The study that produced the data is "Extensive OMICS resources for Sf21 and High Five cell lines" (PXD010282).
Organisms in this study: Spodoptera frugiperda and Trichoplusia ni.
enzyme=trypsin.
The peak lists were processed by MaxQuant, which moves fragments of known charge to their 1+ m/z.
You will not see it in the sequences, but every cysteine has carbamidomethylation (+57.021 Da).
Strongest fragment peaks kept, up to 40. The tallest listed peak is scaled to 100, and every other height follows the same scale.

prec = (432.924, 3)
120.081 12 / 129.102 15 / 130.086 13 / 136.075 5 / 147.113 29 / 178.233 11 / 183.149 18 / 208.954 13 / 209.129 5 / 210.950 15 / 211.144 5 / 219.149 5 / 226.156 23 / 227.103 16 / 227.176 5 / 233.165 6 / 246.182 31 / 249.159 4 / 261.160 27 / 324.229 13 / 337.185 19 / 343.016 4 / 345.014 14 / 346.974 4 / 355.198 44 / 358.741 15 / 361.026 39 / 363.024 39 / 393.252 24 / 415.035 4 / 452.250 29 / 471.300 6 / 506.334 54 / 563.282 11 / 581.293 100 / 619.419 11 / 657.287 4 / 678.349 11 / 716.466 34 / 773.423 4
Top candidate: KPEPEPILFVK
Posterior probability: 0.99
Mods: none; Elemental formula: C63H101N13O16; Backbone bonds with an ion: 9 of 10; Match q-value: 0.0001; Source protein: Kinesin-like protein KIF20B isoform X1 (LOC113499871, A0A7E5W7P1); Protein positions: 1196-1206; Observed mass: 1295.750 Da; Stretches of unproven order: K1-P2
Assignments:
- 147.113: y1
- 246.182: y2
- 393.252: y3
- 506.334: y4
- 619.419: y5
- 716.466: y6
- 358.741: y6++
- 226.156: b2
- 355.198: b3
- 452.250: b4
- 581.293: b5
- 678.349: b6
- 129.102: y1-H2O
- 130.086: y1-NH3
- 209.129: b2-NH3
- 337.185: b3-H2O
- 563.282: b5-H2O
- 773.423: b7-H2O
- 183.149: int(PI-CO)
- 211.144: int(PI)
- 227.103: int(PE)
- 227.176: int(IL)
- 233.165: int(LF-CO)
- 261.160: int(LF)
- 324.229: int(PIL)
- 471.300: int(PILF)
- 120.081: imm. F